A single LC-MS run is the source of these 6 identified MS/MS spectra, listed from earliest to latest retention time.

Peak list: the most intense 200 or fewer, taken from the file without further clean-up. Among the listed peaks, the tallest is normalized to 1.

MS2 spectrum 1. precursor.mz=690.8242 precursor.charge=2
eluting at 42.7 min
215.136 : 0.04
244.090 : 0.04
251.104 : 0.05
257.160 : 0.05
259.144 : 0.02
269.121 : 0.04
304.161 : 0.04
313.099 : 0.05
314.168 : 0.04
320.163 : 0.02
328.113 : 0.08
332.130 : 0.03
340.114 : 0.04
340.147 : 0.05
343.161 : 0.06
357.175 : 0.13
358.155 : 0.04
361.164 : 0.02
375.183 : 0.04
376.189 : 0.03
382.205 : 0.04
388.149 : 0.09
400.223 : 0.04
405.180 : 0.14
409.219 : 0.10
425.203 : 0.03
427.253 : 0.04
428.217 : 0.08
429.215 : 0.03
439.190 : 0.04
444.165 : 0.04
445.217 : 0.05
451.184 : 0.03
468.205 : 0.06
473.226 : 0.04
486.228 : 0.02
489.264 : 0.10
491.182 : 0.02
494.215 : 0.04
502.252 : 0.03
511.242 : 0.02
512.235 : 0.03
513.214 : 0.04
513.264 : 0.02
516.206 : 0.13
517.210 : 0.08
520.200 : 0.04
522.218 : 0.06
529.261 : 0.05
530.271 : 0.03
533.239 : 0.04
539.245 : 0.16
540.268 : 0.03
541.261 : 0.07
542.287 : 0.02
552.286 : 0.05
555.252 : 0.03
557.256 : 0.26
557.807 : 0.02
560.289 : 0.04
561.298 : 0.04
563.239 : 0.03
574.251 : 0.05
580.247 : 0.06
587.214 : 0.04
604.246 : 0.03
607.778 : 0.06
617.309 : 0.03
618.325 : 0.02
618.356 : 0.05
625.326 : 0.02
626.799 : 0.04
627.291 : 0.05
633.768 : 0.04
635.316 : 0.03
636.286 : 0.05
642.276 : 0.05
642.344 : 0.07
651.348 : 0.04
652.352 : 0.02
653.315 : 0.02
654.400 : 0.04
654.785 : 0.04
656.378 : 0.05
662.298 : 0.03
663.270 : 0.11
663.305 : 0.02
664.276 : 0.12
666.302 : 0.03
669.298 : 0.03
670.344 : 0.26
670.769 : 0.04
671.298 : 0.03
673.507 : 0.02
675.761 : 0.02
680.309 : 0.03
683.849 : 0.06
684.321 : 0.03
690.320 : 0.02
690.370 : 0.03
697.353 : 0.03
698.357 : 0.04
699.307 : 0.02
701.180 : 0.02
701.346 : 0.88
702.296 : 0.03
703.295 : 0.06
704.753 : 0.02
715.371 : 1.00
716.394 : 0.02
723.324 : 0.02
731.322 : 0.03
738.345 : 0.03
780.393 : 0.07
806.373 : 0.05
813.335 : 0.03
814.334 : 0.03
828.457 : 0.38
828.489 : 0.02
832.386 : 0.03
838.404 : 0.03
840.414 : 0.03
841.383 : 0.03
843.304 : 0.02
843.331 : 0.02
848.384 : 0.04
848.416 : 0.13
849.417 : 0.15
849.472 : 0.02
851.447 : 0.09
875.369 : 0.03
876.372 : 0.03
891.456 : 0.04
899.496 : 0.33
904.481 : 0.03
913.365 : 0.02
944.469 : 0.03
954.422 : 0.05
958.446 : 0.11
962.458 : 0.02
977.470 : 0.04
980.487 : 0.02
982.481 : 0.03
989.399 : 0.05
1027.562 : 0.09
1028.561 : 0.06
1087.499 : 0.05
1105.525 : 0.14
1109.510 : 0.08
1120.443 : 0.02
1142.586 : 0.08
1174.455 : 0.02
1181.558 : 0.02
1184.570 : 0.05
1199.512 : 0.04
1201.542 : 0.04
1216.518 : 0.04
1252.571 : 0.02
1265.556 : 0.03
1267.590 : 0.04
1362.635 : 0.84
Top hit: QFEQFPDDVQK - 0.99
PTMs: none
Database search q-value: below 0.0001
Neutral mass: 1379.634 Da
Peak labels: int(DVQ) 343.161 | b3-NH3+ 388.149 | b3+ 405.180 | y4+ 489.264 | b4-NH3+ 516.206 | b4-NH3+ M+1 517.210 | b4+ 533.239 | y10++ 626.799 | b5-H2O+ 662.298 | b5-H2O+ M+1 663.305 | b5+ 680.309 | y6-NH3+ 684.321 | y6+ 701.346 | y7+ 848.416 | b7-NH3+ 875.369 | b8-H2O+ 989.399 | y9+ 1105.525
Looks chimeric with: LSAEEAEIEYAR [z=2] - y3+ 409.219 | y5+ 651.348 | y6+ 780.393 | y11+ 1267.590

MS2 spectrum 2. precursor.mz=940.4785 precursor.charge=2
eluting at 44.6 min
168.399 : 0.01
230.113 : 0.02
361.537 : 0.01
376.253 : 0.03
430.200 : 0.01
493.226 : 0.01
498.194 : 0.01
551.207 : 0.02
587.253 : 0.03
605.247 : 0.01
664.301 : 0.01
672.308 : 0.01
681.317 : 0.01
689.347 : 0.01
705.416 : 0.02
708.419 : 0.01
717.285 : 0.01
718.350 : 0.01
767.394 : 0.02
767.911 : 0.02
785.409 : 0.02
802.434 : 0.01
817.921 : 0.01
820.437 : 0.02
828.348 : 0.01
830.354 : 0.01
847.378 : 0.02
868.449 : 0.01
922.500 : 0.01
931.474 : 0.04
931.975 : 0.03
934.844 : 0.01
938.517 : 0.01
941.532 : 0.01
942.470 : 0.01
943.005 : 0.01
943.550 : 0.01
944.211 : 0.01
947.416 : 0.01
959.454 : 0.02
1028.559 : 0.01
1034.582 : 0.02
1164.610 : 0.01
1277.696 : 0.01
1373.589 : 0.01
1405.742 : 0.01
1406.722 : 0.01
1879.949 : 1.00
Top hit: SGTTQEIEITDSELTKK - 0.90
PTMs: none
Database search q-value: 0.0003
Neutral mass: 1878.942 Da
Peak labels: y3+ 376.253 | y6+ 705.416 | y13++ 767.394 | y7-H2O+ 802.434 | y14++ 817.921 | y7+ 820.437 | y15++ 868.449 | parent-H2O++ 931.474 | parent-H2O++ M+1 931.975 | b9+ 959.454 | y9+ 1034.582 | b13-H2O+ 1373.589 | y12+ 1405.742 | parent+ 1879.949

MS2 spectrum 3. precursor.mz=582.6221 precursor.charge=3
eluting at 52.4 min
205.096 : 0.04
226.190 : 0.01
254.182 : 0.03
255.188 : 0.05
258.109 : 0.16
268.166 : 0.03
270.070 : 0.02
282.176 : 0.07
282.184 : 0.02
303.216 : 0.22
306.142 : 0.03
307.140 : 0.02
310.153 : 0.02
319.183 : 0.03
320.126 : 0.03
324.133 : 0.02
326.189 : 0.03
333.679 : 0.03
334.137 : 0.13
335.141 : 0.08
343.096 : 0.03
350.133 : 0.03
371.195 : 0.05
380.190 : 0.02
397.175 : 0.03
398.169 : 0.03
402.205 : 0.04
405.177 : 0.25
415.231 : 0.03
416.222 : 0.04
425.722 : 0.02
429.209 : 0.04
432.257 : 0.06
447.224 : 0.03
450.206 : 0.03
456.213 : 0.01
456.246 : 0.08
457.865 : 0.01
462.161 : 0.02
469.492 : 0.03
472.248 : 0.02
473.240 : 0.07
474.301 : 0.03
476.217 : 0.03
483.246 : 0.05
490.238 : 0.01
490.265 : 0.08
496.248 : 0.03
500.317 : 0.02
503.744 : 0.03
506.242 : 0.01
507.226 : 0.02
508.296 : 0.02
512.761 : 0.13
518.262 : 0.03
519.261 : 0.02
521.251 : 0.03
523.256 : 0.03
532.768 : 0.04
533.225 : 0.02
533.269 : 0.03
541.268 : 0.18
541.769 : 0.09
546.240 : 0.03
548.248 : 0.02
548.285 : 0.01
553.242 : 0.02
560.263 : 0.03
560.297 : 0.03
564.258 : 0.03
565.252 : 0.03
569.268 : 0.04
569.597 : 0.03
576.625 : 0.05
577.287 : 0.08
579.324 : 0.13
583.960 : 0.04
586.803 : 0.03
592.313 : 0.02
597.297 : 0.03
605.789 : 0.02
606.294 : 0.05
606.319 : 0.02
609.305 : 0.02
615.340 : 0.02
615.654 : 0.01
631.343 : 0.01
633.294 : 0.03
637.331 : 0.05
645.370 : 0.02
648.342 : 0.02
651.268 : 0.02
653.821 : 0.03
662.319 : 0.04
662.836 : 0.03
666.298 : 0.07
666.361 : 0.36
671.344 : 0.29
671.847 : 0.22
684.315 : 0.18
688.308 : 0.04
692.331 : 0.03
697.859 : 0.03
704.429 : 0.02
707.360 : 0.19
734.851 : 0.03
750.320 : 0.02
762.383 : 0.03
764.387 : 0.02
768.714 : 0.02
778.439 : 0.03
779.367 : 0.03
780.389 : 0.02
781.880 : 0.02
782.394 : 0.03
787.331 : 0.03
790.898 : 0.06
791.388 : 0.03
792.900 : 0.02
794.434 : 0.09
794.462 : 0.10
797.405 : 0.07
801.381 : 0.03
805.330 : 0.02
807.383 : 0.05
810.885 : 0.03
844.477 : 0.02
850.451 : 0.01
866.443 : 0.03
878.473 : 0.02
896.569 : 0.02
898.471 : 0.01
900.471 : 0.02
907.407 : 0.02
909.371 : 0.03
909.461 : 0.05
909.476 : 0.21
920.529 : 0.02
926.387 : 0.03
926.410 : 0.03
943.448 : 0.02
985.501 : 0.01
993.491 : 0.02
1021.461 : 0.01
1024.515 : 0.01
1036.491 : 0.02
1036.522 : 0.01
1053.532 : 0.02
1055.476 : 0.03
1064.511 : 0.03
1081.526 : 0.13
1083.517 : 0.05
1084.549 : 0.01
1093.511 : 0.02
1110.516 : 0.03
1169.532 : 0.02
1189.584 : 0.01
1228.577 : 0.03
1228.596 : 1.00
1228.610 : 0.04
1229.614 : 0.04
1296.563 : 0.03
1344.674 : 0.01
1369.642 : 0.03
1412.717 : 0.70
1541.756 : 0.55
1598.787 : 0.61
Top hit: FGEAIFGDDKSFEKR - 0.99
PTMs: none
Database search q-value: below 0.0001
Neutral mass: 1744.844 Da
Peak labels: b2+ 205.096 | int(GEA) 258.109 | y2+ 303.216 | a3+ 306.142 | int(FGD) 320.126 | y5++ 333.679 | b3+ 334.137 | int(GEAI) 371.195 | b4+ 405.177 | y3-NH3+ 415.231 | y3+ 432.257 | a5+ 490.265 | y8-H2O++ 503.744 | y8++ 512.761 | b5+ 518.262 | b5+ M+1 519.261 | y9++ 541.268 | y9++ M+1 541.769 | parent-H2O+++ 576.625 | y4+ 579.324 | y10-H2O++ 605.789 | y10-NH3++ 606.294 | y5-H2O+ 648.342 | y11-NH3++ 662.836 | y5+ 666.361 | y11++ 671.344 | y11++ M+1 671.847 | y12-H2O++ 697.859 | y13-H2O++ 762.383 | y14-H2O++ 790.898 | y14-NH3++ 791.388 | y6+ 794.462 | y7+ 909.476 | y8+ 1024.515 | y9-NH3+ 1064.511 | y9+ 1081.526 | y10+ 1228.596 | y12+ 1412.717 | y13+ 1541.756 | y14+ 1598.787

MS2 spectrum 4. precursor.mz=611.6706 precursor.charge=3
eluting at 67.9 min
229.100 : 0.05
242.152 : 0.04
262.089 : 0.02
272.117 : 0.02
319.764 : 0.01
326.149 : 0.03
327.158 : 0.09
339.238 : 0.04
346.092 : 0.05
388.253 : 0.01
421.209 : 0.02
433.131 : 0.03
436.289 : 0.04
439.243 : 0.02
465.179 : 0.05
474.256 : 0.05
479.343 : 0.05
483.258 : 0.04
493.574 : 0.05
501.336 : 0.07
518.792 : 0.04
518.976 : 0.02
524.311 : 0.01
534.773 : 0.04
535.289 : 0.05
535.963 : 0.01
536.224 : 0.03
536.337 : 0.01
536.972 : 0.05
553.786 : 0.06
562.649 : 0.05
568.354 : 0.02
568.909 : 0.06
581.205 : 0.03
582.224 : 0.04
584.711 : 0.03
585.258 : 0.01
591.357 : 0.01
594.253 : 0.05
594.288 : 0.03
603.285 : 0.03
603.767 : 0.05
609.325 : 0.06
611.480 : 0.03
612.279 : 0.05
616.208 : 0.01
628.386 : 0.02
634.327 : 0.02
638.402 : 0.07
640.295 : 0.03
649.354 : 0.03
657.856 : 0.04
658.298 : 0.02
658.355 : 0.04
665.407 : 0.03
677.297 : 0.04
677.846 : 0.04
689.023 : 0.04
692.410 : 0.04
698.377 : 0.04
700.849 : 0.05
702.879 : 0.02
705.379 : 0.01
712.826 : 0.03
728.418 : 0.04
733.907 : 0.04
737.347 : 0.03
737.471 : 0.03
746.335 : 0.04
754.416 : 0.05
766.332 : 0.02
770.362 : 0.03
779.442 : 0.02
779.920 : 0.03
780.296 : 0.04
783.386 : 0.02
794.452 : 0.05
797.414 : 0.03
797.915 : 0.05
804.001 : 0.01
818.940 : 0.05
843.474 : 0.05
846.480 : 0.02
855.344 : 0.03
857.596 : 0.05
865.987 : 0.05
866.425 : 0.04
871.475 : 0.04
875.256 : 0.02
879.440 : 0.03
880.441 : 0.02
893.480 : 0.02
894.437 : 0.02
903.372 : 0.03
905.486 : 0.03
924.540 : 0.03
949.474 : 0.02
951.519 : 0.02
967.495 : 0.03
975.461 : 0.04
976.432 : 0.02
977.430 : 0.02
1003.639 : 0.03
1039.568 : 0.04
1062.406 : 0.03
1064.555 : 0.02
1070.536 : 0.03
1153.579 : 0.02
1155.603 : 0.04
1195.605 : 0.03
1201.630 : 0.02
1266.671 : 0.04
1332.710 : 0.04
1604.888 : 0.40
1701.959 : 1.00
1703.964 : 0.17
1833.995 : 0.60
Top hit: MPPLKLDDDAVHLLQK - 0.99
PTMs: none
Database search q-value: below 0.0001
Neutral mass: 1831.990 Da
Peak labels: b2+ 229.100 | b3+ 326.149 | int(PLK) 339.238 | int(DDD) 346.092 | y3+ 388.253 | b4+ 439.243 | y4+ 501.336 | y5+ 638.402 | y6+ 737.471 | y13++ 754.416 | b14++ 779.920 | y14-NH3++ 794.452 | y10+ 1153.579 | b11+ 1195.605 | y11+ 1266.671 | y14+ 1604.888 | y15+ 1701.959

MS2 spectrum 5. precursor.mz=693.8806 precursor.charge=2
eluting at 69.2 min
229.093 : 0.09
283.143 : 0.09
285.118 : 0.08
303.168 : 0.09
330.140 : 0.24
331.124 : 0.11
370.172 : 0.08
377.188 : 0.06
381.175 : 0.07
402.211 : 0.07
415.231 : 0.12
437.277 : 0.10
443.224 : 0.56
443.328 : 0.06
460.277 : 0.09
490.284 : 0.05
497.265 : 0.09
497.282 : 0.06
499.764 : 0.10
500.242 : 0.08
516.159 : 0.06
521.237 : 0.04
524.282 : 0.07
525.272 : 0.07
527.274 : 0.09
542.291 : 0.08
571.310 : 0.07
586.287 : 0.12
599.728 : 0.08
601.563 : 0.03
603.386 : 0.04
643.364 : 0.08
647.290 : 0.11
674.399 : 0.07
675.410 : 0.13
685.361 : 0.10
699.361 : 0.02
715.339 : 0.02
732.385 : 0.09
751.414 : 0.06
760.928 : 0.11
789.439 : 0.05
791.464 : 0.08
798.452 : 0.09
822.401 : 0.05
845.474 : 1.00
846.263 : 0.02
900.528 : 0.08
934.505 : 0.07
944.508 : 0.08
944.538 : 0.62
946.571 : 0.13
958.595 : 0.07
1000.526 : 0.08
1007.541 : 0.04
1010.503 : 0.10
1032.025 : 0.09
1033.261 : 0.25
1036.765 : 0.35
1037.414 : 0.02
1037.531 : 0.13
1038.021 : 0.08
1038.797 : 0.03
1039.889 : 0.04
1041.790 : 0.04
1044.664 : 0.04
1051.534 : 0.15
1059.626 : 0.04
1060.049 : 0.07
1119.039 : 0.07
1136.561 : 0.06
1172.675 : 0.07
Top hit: TNNLVGNITAELK - 0.99
PTMs: none
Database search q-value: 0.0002
Neutral mass: 1385.747 Da
Peak labels: b3+ 330.140 | a4+ 415.231 | b4+ 443.224 | y4+ 460.277 | b5-H2O+ 524.282 | b5-NH3+ 525.272 | b5+ 542.291 | y12++ 643.364 | y6+ 674.399 | parent-NH3++ 685.361 | y8+ 845.474 | y9+ 944.538

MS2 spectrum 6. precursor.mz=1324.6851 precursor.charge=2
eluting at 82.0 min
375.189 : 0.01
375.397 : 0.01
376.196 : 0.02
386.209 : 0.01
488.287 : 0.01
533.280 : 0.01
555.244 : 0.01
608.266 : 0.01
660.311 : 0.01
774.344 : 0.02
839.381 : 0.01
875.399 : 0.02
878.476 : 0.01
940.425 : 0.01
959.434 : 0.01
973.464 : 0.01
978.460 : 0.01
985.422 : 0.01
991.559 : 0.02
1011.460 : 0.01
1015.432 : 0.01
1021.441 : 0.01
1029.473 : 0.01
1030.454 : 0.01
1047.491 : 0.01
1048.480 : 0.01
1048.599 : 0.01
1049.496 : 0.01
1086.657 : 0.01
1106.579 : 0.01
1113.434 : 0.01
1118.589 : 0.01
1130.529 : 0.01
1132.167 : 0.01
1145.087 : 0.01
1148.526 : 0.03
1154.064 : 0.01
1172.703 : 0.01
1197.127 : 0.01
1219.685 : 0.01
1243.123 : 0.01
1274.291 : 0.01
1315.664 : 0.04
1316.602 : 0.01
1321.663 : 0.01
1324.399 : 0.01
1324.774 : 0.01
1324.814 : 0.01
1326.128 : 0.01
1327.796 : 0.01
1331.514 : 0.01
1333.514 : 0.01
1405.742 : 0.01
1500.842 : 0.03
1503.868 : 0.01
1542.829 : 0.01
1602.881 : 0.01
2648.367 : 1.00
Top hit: IADNSAAMTTATPAIIDINYILAER - 0.90
PTMs: none
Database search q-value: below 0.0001
Neutral mass: 2647.356 Da
Peak labels: y4+ 488.287 | b6-NH3+ 555.244 | b8+ 774.344 | b9+ 875.399 | y7+ 878.476 | y8+ 991.559 | b11-H2O+ 1029.473 | b11-NH3+ 1030.454 | b11+ 1047.491 | y9+ 1106.579 | b12-H2O+ 1130.529 | b12+ 1148.526 | parent-H2O++ 1315.664 | b14+ 1316.602 | y13+ 1500.842 | parent+ 2648.367

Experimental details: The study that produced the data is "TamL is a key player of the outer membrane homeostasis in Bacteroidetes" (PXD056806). The specimen is from Flavobacterium johnsoniae. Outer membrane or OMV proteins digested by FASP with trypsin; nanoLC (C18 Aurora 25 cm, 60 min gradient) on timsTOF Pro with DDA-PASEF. Sample conditions: medium: CYE medium. Peptides were generated by digestion with trypsin. The instrument used was timsTOF Pro.